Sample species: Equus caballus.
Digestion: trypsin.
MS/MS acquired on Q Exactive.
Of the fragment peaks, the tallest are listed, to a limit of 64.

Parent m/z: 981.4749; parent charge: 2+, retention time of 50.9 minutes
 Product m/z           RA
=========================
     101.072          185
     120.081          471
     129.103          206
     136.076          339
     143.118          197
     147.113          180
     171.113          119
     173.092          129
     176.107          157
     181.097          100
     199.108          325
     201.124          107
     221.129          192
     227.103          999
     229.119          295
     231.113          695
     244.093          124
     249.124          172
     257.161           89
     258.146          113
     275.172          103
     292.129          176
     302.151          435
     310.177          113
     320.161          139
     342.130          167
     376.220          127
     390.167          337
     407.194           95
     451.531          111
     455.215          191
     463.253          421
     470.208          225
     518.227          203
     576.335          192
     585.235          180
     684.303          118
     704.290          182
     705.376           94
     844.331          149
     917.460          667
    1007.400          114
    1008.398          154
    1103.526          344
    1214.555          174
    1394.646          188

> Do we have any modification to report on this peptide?
The answer is no.

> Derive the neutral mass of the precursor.
1960.935 Da, where the mass equals 2 times (m/z − 1.00728).

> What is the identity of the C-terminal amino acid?
Lysine, K.

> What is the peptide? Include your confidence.
IDLPEYQGEPDEISTQK
Estimated confidence: very high, 99%

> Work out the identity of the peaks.
imm Q: 101.072
y1-H2O: 129.103
imm Y: 136.076
y1: 147.113
a2: 201.124
b2: 229.119
y2-H2O: 257.161
y2-NH3: 258.146
y2: 275.172
EPD internal: 342.130
y3: 376.220
PEY internal: 390.167
DLPE internal: 455.215
y4: 463.253
PEYQ internal: 518.227
y5: 576.335
PEYQGE internal: 704.290
y6: 705.376
y8: 917.460
y10: 1103.526
y11-NH3: 1214.555
y12: 1394.646
Probable second peptide in the scan: FTAVEDQYYC[Carbamidomethyl]VDC[Carbamidomethyl]YK, 2+, precursor 980.91. Ions: b2 249.124, y2 310.177, b3 320.161, y3 470.208, y4 585.235, y5 684.303, y6 844.331, y7 1007.400